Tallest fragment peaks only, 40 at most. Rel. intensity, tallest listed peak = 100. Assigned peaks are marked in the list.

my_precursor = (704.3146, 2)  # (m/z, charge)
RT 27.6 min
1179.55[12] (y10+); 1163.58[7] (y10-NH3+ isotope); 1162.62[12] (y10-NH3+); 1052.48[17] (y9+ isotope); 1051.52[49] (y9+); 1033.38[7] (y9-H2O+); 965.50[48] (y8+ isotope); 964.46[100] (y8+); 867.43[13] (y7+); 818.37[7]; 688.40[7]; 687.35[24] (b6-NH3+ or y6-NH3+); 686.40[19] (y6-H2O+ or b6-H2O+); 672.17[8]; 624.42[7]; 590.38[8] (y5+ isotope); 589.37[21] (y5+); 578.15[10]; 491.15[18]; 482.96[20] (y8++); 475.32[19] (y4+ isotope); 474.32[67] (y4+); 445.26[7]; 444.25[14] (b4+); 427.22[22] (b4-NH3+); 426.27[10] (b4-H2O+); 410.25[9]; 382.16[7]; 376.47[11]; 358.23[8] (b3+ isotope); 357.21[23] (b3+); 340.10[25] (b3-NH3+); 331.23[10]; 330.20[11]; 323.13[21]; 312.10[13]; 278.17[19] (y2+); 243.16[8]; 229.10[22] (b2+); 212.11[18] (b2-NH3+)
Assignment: NNQSPYDDPVMK (confidence 99%)
Mods: none; Elemental formula: C59H90N16O22S; Error: +0.7 ppm; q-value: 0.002; Stretches of unproven order: Y6-D7, P9-V10, M11-K12

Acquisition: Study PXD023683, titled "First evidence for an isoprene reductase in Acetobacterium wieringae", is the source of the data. Conditions of this sample: organism: enrichment culture (Acetobacterium wieringae and Comamonas sp.); material: cells; medium: H2/bicarbonate minimal medium; treatment: no isoprene; time: 10 days. Proteolytic enzyme: trypsin. Fragmentation was carried out by HCD, with Orbitrap Fusion Lumos as the instrument. Fragments were measured at unit resolution, so match them within 0.5 m/z.